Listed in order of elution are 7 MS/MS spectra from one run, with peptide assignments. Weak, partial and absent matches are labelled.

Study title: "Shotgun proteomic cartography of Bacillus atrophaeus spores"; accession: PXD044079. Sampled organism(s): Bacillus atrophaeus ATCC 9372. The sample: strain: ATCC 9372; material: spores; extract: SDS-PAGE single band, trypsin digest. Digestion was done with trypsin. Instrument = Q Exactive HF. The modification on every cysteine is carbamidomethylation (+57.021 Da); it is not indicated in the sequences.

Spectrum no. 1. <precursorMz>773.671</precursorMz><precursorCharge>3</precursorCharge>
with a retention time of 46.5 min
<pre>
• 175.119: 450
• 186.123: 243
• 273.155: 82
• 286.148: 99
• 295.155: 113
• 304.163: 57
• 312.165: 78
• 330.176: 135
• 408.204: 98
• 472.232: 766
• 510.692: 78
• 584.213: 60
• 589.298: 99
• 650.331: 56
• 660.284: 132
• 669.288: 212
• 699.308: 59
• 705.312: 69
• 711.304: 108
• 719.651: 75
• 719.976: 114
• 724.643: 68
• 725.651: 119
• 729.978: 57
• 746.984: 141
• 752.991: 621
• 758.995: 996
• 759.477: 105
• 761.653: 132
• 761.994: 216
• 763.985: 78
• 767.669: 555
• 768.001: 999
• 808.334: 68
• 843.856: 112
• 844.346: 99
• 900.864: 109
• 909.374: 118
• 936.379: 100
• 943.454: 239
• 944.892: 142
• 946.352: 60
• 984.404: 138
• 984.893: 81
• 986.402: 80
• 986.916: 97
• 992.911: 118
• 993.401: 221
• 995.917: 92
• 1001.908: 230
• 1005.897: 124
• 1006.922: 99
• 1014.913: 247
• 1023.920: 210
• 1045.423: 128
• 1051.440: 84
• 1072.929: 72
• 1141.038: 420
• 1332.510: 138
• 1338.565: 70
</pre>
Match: SGKGTAMAYDQIDGAPEERER with a calcium ion in place of two protons (+37.947 Da) (unlocalised)
How sure: good, 90%
Marked peaks: parent-NH3+++ (768.00), y_8++ (472.23), parent-H2O+++ (767.67), y_1 (175.12), y_18-H2O++ (1014.91), GK internal (186.12), y_8 (943.45), y_18++ (1023.92), y_16++ (944.89), b_4 (330.18), y_19+++ (725.65), y_15++ (909.37), y_4++ (295.16), y_14++ (843.86), y_15-NH3++ (900.86), y_16-NH3++ (936.38), y_4 (589.30), y_2-H2O (286.15), y_6++ (408.20), y_17-NH3++ (986.92), b_3 (273.16), y_17-H2O++ (986.40), b_10++ (510.69), b_4-H2O (312.17), b_20++ (1072.93), y_13++ (808.33), y_2 (304.16)

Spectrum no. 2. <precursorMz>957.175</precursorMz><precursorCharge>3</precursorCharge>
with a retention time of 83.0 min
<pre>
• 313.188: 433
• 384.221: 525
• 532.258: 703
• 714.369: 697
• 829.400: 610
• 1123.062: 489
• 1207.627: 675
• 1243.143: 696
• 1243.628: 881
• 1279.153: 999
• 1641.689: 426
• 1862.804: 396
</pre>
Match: ALQAAGLEVTAIRDVTPVPHN(+0.98)GCRPPK picked at isotope +1
How sure: tentative, 60%
Marked peaks: y_9++ (532.26), y_6 (714.37), y_23++ (1243.14), y_22++ (1207.63), y_7 (829.40), b_4 (384.22), b_3 (313.19)

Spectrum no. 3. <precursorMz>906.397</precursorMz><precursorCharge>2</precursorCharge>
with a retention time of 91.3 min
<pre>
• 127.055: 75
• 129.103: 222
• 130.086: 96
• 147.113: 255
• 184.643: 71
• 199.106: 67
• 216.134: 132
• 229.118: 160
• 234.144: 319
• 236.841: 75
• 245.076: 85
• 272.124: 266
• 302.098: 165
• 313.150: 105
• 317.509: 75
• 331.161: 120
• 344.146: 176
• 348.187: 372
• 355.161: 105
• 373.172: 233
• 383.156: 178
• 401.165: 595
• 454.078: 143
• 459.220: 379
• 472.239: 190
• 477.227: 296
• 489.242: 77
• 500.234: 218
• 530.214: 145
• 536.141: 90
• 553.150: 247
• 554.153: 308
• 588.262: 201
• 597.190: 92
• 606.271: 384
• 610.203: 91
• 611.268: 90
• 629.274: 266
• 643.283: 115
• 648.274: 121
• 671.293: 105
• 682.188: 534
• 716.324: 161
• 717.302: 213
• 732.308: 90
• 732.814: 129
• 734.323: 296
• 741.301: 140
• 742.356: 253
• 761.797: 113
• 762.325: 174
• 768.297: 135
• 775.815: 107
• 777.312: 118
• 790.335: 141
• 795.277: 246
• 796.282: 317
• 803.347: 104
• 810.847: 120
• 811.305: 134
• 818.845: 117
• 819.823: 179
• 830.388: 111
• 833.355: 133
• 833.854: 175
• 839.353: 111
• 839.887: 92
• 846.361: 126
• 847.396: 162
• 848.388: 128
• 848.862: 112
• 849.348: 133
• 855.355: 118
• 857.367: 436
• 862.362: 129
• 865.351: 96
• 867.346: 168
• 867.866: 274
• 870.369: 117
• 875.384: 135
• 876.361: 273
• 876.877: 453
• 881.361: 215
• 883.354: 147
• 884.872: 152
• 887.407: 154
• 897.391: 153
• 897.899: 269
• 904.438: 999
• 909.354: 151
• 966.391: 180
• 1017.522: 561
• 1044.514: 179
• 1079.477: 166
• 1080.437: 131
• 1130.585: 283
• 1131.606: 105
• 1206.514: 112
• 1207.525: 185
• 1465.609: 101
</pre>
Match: VGDEVEIIGLQEENSK and an iron(III) ion in place of three protons (+52.911 Da), position not fixed by the fragments
How sure: good, 90%
Marked peaks: y_8 (904.44), b_4 (401.17), y_9 (1017.52), b_6 (682.19), y_5 (606.27), y_4-H2O (459.22), y_3 (348.19), y_2 (234.14), y_6 (734.32), y_4 (477.23), y_10 (1130.59), parent-H2O++ 13C (897.90), b_3 (272.12), y_1 (147.11), b_7 (795.28), a_4 (373.17), a_2 (129.10), b_5 (500.23), y_6-NH3 (717.30), y_5-H2O (588.26), a_5 (472.24), y_14-NH3++ (819.82), b_4-H2O (383.16), DEV internal (344.15), y_13-NH3++ (762.33), GDE internal (302.10), y_6-H2O (716.32), EV internal (229.12), y_8-NH3 (887.41), parent-H2O++ (897.39), y_2-H2O (216.13), y_11-NH3++ (648.27), y_3-NH3 (331.16), b_11 (1206.51), y_7-NH3 (830.39), y_1-NH3 (130.09), DE internal (245.08)

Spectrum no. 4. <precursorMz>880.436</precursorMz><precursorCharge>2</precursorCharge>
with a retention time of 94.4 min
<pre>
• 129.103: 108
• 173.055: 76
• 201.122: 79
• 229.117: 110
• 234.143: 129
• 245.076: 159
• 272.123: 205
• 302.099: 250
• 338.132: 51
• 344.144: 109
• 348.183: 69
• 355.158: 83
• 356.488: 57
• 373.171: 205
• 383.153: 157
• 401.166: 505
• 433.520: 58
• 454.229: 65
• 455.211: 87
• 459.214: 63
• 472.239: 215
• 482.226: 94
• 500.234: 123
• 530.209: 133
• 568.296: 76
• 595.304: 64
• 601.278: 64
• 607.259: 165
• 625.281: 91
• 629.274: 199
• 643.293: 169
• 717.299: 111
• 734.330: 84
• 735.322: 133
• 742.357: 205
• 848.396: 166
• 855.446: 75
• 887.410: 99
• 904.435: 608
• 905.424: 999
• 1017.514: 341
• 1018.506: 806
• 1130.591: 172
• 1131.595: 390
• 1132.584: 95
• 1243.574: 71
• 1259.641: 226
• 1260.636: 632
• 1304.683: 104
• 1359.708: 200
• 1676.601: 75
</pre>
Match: VGDEVEIIGLQEEN(+0.98)SK
How sure: fair, 70%
Alternatives: VGDEVEIIGLQ(+0.98)EENSK (speculative, 10%)
Marked peaks, taking the likeliest candidate: y_8 (905.42), y_9 (1018.51), y_11 (1260.64), b_4 (401.17), y_10 (1131.60), GDE internal (302.10), a_5 (472.24), b_7 (742.36), b_3 (272.12), a_4 (373.17), y_12 (1359.71), b_6 (629.27), y_7 (848.40), y_5 (607.26), DE internal (245.08), b_4-H2O (383.15), y_6 (735.32), y_2 (234.14), b_5 (500.23), y_6-H2O (717.30), EV internal (229.12), DEV internal (344.14), a_2 (129.10), y_8-H2O (887.41), b_5-H2O (482.23), EV-CO internal (201.12), GD internal (173.06), b_8 (855.45)

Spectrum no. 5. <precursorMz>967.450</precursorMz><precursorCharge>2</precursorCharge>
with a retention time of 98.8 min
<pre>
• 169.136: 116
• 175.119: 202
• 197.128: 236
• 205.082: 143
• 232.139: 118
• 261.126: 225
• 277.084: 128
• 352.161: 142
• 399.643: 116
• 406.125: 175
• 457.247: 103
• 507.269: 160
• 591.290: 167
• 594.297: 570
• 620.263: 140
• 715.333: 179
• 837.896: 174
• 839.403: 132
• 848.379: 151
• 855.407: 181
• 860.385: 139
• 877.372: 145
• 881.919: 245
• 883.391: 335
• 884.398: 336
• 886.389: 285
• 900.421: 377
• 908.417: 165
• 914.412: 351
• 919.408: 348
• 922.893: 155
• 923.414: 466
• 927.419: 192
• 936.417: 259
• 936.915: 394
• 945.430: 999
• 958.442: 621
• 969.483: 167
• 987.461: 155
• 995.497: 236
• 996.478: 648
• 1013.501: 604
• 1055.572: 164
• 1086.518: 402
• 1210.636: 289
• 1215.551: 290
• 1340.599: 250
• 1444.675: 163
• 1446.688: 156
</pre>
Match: GNPTVEVEVYTESGAFGR plus a sodium ion in place of a proton (+21.982 Da), site not determined
How sure: good, 90%
Marked peaks: parent-H2O++ (958.44), y_6 (594.30), y_10 (1086.52), y_11 (1215.55), b_12 (1340.60), y_16++ (881.92), y_1 (175.12), y_5 (507.27), y_9 (987.46), b_8 (848.38), b_4-H2O (352.16), b_6 (620.26), y_2 (232.14)

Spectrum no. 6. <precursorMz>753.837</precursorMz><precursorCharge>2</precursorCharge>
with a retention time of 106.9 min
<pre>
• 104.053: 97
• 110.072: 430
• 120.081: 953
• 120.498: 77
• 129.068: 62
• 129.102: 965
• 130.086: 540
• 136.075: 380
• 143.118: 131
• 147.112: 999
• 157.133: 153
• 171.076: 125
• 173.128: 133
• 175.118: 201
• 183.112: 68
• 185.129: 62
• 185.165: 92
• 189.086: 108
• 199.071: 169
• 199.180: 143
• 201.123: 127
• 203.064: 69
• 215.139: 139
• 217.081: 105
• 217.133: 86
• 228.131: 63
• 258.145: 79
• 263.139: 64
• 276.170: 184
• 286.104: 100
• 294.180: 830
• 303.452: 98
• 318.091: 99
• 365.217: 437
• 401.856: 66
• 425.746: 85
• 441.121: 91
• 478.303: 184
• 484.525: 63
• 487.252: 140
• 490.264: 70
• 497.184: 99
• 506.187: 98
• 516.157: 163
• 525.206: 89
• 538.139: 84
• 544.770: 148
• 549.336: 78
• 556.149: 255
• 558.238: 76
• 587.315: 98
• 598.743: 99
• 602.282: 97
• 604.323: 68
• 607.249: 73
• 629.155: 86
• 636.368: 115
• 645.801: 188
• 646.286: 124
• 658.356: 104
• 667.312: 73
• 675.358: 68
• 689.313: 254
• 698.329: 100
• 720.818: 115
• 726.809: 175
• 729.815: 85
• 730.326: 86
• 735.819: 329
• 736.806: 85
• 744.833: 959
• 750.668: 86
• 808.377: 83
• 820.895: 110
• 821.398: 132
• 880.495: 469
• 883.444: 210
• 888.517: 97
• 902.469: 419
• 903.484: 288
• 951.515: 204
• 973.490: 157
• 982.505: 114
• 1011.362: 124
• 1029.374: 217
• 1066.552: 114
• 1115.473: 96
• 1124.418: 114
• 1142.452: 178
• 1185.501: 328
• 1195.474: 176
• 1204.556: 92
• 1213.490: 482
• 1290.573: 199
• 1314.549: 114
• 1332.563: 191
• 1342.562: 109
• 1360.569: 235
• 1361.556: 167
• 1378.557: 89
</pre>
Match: ESSDDAPFSALAFK with a sodium ion in place of a proton (+21.982 Da) (unlocalised)
How sure: good, 90%
Marked peaks: y_1 (147.11), y_1-H2O (129.10), parent-H2O++ (744.83), F immonium (120.08), y_2 (294.18), y_1-NH3 (130.09), b_12 (1213.49), y_8 (880.50), y_3 (365.22), a_12 (1185.50), b_5 (556.15), y_13++ (689.31), b_13 (1360.57), b_10 (1029.37), y_9 (951.52), a_13 (1332.56), y_12++ (645.80), y_4 (478.30), y_2-H2O (276.17), b_11 (1142.45), b_12-H2O (1195.47), b_2-H2O (199.07), AL-CO internal (157.13), b_10-H2O (1011.36), y_6 (636.37), y_10 (1066.55), b_13-H2O (1342.56), a_2 (189.09), b_2 (217.08), b_3-H2O (286.10), PFSALA internal (587.32), y_11++ (602.28), b_4 (441.12), b_5-H2O (538.14), y_5 (549.34), AL internal (185.13)

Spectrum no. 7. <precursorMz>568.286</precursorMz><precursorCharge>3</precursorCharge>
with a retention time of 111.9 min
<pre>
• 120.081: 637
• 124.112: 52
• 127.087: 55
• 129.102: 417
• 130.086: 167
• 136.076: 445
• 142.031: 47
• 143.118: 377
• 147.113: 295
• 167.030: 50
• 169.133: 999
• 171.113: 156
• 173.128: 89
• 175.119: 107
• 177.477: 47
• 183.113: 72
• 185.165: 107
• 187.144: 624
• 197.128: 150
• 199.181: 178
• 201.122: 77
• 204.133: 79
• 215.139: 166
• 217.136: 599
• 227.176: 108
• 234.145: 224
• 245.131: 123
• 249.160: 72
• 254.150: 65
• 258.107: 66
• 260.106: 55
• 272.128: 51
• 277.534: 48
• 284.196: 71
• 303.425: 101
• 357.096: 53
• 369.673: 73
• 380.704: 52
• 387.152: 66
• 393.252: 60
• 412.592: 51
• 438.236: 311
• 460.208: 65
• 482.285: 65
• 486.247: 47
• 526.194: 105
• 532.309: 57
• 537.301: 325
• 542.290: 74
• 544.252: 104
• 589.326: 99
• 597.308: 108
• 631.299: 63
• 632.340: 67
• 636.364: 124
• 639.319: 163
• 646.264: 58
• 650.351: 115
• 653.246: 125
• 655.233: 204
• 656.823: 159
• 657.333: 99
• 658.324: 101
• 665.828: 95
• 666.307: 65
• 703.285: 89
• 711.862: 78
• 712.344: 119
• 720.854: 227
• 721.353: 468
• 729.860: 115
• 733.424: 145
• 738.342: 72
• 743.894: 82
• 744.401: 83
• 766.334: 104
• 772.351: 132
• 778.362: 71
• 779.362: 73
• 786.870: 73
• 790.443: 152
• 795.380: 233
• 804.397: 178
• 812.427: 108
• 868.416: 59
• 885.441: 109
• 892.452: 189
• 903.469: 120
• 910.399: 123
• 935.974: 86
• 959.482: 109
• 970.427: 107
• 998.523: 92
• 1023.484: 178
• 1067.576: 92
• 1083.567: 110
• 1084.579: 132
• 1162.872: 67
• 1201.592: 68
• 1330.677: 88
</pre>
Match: LMQEEIFGPVVGFSK, carrying a sodium ion in place of a proton (+21.982 Da) at an undetermined site
How sure: good, 90%
Marked peaks: F immonium (120.08), a_2 (217.14), y_13-NH3++ (721.35), y_1-H2O (129.10), y_5 (537.30), y_4 (438.24), y_1 (147.11), y_14++ (795.38), y_13-H2O++ (720.85), y_2 (234.15), y_1-NH3 (130.09), y_12-H2O++ (656.82), y_8 (790.44), y_7 (733.42), b_5 (653.25), y_6 (636.36), b_2 (245.13), y_13++ (729.86), b_8 (970.43), b_6 (766.33), y_12-NH3++ (657.33), y_12++ (665.83), y_12 (1330.68), y_14-NH3++ (786.87), a_6 (738.34), GPV internal (254.15)